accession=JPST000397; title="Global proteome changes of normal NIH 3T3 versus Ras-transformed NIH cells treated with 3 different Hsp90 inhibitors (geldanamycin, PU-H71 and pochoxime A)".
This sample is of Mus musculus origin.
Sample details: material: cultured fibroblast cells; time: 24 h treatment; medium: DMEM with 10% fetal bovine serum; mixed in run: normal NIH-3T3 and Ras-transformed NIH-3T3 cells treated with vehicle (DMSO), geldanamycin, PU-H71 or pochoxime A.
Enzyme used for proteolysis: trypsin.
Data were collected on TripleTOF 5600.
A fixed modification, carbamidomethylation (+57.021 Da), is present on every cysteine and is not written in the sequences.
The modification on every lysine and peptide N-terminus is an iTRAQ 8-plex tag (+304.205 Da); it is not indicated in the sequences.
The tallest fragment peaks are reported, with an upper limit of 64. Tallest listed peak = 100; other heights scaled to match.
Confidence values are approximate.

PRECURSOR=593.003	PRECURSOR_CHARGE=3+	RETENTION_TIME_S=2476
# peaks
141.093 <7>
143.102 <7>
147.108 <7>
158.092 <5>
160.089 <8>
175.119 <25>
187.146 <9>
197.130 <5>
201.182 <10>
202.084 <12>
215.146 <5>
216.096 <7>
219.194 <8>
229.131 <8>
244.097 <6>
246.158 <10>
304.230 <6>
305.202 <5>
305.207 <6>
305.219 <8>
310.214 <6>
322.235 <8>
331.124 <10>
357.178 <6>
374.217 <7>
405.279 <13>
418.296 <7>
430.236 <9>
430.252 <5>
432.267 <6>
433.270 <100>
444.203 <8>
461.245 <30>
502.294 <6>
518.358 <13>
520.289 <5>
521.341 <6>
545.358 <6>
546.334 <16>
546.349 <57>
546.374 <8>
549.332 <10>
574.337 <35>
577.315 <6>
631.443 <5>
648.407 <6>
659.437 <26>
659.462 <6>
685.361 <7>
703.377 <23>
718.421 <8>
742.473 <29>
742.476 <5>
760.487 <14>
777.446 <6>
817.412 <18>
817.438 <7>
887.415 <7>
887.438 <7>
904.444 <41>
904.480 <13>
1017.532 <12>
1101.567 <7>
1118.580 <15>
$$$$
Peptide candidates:
#1 QLLTLSNELSQAR, near certain, 99%
Calculated mass: 1776.0048 Da; Share of listed intensity explained: 64%; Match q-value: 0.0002; Precursor neutral mass: 1775.987 Da; Order taken from the database: none
Fragment matches: 158.092: y1-NH3 | 175.119: y1 | 202.084: int SN | 216.096: int SQ | 229.131: y2-NH3 | 246.158: y2 | 331.124: int SNE | 357.178: int NEL | 374.217: y3 | 405.279: a1 | 433.270: b1 | 461.245: y4 | 518.358: a2 | 546.349: b2 | 574.337: y5 | 631.443: a3 | 659.437: b3 | 685.361: y6-H2O | 703.377: y6 | 742.476: b4-H2O | 760.487: b4 | 817.412: y7 | 887.415: y8-NH3 | 904.444: y8 | 1017.532: y9 | 1101.567: y10-NH3 | 1118.580: y10